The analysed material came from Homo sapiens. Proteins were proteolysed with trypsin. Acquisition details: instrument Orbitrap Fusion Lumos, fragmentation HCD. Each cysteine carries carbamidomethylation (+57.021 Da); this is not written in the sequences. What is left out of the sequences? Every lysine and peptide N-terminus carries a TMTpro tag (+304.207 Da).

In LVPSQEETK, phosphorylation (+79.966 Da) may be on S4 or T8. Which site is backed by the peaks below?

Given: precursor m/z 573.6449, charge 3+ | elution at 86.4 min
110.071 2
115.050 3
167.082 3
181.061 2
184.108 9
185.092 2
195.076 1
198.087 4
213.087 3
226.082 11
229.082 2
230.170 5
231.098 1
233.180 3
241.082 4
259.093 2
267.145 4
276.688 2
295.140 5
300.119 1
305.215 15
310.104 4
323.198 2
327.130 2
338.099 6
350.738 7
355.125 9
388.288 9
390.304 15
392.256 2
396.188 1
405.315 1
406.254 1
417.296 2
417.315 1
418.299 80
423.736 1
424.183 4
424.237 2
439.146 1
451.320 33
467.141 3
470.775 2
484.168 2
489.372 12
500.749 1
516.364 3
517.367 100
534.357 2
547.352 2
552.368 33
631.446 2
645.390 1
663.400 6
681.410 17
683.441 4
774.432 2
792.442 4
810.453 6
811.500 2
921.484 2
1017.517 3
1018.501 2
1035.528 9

y_2 at 552.368, y_3 at 681.410 and y_4 at 810.453 can be matched with the modification on S4, but not with it on T8. Site = S4; peptide = LVPS(ph)QEETK.

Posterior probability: 0.99
Fragment annotation:
m/z 213.09: internal ET-H2O
m/z 231.10: internal ET
m/z 241.08: internal EE-H2O
m/z 259.09: internal EE
m/z 276.69: y_2++
m/z 305.22: whole tag
m/z 390.30: a_1
m/z 418.30: b_1
m/z 451.32: y_1
m/z 489.37: a_2
m/z 517.37: b_2
m/z 534.36: y_2-H2O
m/z 552.37: y_2
m/z 663.40: y_3-H2O
m/z 681.41: y_3
m/z 683.44: b_4-H3PO4
m/z 792.44: y_4-H2O
m/z 810.45: y_4
m/z 811.50: b_5-H3PO4
m/z 921.48: y_5-NH3